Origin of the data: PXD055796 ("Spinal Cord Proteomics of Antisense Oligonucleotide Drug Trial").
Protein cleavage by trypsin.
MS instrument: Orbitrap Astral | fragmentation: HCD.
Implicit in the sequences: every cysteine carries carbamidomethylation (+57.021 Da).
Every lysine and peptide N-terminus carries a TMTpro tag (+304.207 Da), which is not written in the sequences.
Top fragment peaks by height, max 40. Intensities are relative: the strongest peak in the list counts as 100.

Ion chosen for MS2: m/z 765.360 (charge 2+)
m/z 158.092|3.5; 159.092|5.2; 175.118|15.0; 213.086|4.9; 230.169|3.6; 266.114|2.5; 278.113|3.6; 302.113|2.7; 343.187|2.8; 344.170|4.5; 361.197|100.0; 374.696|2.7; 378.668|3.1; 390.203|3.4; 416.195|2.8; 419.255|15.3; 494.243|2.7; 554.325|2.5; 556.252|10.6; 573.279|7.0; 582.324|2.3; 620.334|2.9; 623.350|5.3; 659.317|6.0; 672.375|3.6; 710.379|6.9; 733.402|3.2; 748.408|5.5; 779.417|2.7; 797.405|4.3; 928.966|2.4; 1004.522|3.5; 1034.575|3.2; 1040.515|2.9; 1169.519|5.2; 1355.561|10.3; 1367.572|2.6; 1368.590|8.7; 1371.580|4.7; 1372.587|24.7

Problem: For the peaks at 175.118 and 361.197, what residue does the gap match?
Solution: Observed 186.079, residue mass 186.079, matched to tryptophan (W).

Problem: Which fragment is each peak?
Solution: y(1) +R = 175.118 | y(2) +W = 361.197 | y(4) +PD = 573.279 | b(1) +N = 419.255 | b(2) +Y = 582.324 | b(3) +Q = 710.379 | b(4) +S = 797.405 | b(7) +CPD = 1169.519 | y(1)-NH3 = 158.092 | y(2)-H2O = 343.187 | y(2)-NH3 = 344.170 | y(4)-NH3 = 556.252 | a(2) = 554.325 | int PD = 213.086 | int DW = 302.113 | immonium W = 159.092

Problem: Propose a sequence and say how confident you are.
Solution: NYQSCPDWR
Confidence: 0.99
Competing matches: -

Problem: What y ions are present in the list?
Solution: y1, y2 and y4.

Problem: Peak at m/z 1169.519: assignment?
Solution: m/z 1169.519 is b(7): the first 7 residues (NYQSCPD), charge 1+.